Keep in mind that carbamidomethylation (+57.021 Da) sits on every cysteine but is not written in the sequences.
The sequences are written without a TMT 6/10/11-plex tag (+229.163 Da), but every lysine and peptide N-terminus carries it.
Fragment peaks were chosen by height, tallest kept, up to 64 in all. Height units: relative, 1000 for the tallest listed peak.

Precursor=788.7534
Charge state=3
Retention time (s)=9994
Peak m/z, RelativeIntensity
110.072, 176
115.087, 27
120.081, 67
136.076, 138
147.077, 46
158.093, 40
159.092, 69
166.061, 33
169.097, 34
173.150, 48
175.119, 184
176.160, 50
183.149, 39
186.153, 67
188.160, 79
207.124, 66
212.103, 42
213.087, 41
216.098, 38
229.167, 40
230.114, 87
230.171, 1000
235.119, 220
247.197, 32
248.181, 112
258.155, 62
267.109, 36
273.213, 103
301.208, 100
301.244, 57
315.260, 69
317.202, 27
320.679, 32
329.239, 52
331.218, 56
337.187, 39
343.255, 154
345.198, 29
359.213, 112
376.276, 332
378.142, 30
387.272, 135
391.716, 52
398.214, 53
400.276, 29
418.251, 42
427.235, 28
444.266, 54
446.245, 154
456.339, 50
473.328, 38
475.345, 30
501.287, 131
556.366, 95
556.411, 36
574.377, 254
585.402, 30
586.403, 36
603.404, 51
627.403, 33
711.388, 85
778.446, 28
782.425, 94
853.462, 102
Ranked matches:
1. ESPPAAAPHEELQYLDLVR | 0.90
Share of listed intensity explained: 42%
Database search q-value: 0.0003
From protein: Bifunctional dihydrofolate reductase-thymidylate synthase (EMIHUDRAFT_451981, R1BUZ9)
Position in protein: 232-250
Taxon: Emiliania huxleyi
Order taken from the database: P3-A5, P8-Q13, Y14-D16, L17-V18
Peak labels: 175.12 (y1), 387.27 (y3), 778.45 (y6), 359.21 (b1), 446.25 (b2), 711.39 (b5), 782.43 (b6), 853.46 (b7), 158.09 (y1-NH3), 331.22 (a1), 418.25 (a2), 337.19 (internal PPAA), 110.07 (immonium H), 136.08 (immonium Y), 230.17 (whole tag)

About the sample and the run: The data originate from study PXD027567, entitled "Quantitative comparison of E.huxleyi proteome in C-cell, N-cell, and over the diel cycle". Sample: Emiliania huxleyi. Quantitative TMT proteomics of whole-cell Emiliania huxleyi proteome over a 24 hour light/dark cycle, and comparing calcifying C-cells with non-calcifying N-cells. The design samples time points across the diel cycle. Proteins were proteolysed with trypsin. MS2 spectra: HCD, acquired on Q Exactive HF.